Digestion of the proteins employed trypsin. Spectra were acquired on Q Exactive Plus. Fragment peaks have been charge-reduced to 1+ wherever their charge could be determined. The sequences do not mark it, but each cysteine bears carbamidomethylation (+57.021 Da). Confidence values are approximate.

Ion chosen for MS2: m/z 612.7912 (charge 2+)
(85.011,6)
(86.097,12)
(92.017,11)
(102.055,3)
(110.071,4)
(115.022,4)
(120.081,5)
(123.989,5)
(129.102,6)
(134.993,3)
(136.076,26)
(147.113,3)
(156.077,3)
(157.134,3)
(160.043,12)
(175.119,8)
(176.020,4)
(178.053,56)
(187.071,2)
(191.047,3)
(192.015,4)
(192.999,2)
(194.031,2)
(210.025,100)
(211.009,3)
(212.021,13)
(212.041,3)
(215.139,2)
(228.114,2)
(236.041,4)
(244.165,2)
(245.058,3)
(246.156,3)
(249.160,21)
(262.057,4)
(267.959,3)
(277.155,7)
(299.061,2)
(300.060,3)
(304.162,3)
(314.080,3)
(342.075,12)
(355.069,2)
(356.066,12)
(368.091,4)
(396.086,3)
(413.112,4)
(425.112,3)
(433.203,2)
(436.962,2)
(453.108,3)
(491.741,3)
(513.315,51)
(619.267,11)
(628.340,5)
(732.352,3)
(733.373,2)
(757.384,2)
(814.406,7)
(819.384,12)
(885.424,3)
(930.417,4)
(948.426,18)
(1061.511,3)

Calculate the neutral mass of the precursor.
The m/z less the proton mass (1.00728), all multiplied by 2, is 1223.568 Da.

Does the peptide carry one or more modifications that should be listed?
Yes, this peptide has deamidation on Q9.

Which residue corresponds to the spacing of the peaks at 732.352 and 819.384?
A residue mass of 87.032, that of serine (S), matches the observed gap of 87.032.

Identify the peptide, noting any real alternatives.
YLESLGEEQ[Deamidated]R - 0.99

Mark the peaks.
Imm-L/I (86.097), Imm-E (102.055), Imm-Y (136.076), y1 (175.119), a2 (249.160), b2 (277.155), y2 (304.162), y3 (433.203), y5 (619.267), y6 (732.352), y7 (819.384), y8-H2O (930.417), y8 (948.426), y9 (1061.511)

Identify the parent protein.
Nucleobindin-1 (NUCB1, Q02818), residues 190 to 199.

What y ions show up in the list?
y1, y2, y3, y5, y6, y7, y8 and y9.

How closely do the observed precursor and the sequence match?
Theoretical m/z = 612.7908, thus error = +0.7 ppm.

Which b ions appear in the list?
b2.